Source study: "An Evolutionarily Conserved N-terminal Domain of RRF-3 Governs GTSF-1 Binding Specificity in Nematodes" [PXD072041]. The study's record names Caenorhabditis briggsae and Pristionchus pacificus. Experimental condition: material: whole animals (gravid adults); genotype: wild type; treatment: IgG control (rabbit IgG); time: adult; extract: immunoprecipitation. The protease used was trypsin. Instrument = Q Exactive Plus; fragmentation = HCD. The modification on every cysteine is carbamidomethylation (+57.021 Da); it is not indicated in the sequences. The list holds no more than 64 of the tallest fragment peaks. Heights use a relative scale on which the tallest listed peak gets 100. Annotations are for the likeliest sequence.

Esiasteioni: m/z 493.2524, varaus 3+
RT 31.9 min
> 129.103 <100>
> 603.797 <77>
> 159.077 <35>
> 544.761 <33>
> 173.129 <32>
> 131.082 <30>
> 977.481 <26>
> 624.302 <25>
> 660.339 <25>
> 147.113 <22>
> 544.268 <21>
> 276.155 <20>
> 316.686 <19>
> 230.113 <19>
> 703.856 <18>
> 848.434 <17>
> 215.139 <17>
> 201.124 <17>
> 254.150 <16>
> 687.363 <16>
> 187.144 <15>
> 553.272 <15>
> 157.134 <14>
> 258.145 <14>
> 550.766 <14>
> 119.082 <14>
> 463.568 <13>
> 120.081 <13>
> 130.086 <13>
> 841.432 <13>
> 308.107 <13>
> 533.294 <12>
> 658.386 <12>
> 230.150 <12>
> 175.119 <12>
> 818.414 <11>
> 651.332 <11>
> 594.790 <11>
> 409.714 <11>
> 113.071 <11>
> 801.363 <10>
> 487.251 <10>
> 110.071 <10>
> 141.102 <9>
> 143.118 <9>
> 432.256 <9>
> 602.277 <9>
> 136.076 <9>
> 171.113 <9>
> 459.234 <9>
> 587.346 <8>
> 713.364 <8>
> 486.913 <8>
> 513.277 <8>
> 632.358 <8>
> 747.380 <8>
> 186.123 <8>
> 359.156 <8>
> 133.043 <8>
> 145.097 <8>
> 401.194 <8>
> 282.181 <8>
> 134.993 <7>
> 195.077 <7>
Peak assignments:
147.113: y1 +K
276.155: y2 +E
533.294: y4 +KE
632.358: y5 +V
316.686: y5^2
848.434: y7 +TD
977.481: y8 +E
553.272: y9^2 +Q
603.797: y10^2 +T
660.339: y11^2 +L
703.856: y12^2 +S
159.077: b2 +AS
129.103: y1-H2O
130.086: y1-NH3
258.145: y2-H2O
544.268: y9-H2O^2
544.761: y9-NH3^2
594.790: y10-H2O^2
651.332: y11-H2O^2
254.150: b3-H2O
131.082: a2
487.251: p-H2O^3
173.129: SL-CO internal
187.144: LT-CO internal
201.124: SL internal
215.139: LT internal
230.113: TQ internal
359.156: TQE internal
Proposed sequence: ASLTQETDVKEEK, 99%
Molecular formula: C61H104N16O26 | Precursor error: +3.1 ppm | Matched intensity: 63% | Bond coverage: 10 of 12 | Protein: Isoleucine--tRNA ligase, cytoplasmic (WBGene00091800, A0A2A6C4Q8) | Protein positions: 1044-1056 | Precursor neutral mass: 1476.735 Da | Residues the ladder does not order: T7-D8, K10-E11